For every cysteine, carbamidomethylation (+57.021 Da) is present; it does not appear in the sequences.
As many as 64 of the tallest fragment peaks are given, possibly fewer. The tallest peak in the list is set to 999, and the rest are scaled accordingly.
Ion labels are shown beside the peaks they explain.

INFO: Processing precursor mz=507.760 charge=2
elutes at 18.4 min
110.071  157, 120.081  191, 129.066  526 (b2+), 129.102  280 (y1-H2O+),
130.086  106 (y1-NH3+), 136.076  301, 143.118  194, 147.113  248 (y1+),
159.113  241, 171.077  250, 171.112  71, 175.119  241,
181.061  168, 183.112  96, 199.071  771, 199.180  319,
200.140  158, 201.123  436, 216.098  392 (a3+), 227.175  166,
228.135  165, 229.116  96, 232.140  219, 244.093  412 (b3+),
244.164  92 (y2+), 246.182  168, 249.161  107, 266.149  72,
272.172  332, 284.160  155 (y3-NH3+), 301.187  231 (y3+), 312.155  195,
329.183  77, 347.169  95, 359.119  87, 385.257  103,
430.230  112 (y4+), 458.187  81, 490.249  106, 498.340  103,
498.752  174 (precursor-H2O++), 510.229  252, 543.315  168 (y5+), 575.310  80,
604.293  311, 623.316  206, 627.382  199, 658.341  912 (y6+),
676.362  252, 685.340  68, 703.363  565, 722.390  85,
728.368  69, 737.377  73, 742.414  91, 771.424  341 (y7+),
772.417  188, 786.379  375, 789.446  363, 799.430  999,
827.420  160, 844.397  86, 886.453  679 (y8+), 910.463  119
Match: GADIDIEGPK
Estimated confidence: very high, 99%
Modifications: none
Molecular formula: C43H71N11O17
Share of listed intensity explained: 32%
Observed mass: 1013.505 Da

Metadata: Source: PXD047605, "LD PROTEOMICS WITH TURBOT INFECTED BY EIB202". Species sampled: Scophthalmus maximus. Sample details: material: liver lipid droplets; time: 48 hours post-injection; treatment: PBS injection (control). Protein cleavage by trypsin. Instrument: Q Exactive HF; fragmentation: HCD.